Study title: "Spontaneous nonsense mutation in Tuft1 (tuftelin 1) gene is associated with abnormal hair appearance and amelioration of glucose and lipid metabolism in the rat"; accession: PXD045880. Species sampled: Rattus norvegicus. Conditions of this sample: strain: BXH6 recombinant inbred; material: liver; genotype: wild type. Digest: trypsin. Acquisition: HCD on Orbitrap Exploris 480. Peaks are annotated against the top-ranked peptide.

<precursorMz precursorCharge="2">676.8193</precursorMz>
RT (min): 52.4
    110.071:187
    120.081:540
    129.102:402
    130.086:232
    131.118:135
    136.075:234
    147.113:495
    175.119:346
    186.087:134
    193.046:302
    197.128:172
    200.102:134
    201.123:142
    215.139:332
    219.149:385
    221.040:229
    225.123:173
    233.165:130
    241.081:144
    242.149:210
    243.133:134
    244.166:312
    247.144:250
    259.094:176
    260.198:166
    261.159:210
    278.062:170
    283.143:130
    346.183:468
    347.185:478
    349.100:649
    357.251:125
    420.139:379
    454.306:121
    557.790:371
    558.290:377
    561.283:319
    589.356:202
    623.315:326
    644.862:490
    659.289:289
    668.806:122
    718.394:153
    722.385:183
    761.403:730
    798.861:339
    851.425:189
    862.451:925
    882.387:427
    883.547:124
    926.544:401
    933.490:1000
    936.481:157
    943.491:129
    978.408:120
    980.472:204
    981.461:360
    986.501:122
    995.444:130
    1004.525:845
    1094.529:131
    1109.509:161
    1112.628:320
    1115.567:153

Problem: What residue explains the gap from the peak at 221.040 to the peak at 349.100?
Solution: The residue matching the gap of 128.060 is glutamine (Q), residue mass 128.059.

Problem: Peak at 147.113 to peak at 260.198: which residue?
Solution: Peak-to-peak difference 113.085; matches leucine or isoleucine (L/I), residue mass 113.084.

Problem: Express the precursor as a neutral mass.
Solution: It is 1351.624 Da, since (m/z − 1.00728) × 2 gives that value.

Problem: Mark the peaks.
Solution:
129.10 y1-H2O
130.09 y1-NH3
147.11 y1
193.05 a2
221.04 b2
260.20 y2
349.10 b3
420.14 b4
557.79 y11-H2O++
558.29 y11-H2O++ iso1
589.36 y5
761.40 y7
862.45 y8
933.49 y9
1004.53 y10
1115.57 y11-NH3

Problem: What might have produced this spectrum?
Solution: AC[Methylthio]QAATGDSELLK
Match confidence: 0.90
Apparently also in the isolation window: ELEEEVSNFQK (2+, m/z 676.32): b2 243.13, y5 623.32, y6 722.39, y7 851.43, y8 980.47, y9 1109.51